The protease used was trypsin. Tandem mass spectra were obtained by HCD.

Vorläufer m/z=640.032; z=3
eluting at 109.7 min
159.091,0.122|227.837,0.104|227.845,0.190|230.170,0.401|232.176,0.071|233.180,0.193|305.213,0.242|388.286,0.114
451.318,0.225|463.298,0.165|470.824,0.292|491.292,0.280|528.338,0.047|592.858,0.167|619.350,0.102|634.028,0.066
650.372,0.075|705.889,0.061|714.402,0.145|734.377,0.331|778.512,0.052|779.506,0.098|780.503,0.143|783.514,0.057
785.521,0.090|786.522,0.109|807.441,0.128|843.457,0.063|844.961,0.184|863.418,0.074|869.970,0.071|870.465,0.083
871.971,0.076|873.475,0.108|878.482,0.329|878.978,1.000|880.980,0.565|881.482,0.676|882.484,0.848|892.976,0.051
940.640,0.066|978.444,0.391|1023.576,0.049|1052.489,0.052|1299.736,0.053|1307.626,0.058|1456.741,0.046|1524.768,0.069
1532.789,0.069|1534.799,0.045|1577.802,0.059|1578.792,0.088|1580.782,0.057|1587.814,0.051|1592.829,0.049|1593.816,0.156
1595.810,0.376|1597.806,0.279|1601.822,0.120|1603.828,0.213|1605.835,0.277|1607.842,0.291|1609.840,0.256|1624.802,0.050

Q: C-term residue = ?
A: K, that is, lysine.

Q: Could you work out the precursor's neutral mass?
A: Using (m/z − 1.00728) × 3, the mass is 1917.074 Da.

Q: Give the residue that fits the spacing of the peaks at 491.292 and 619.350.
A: gap=128.058; residue=glutamine (Q); residue mass=128.059

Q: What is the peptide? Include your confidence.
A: [TMTpro]-WQDEDGK[TMTpro]K[TMTpro]
Probability: 0.99
Lower-ranked matches: none found

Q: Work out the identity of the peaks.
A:
- 451.318: y1
- 940.640: y3
- 470.824: y3^2
- 528.338: y4^2
- 592.858: y5^2
- 1299.736: y6
- 650.372: y6^2
- 714.402: y7^2
- 491.292: b1
- 619.350: b2
- 734.377: b3
- 863.418: b4
- 978.444: b5
- 705.889: y7-NH3^2
- 463.298: a1
- 634.028: parent-H2O^3
- 159.091: imm(W)
- 305.213: cleaved tag

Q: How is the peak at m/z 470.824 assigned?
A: Identity of m/z 470.824: y3^2 - the last 3 residues (GKK), charge 2+.

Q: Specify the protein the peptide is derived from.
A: Large ribosomal subunit protein uL3 (RPL3, P39023), residues 137 to 144.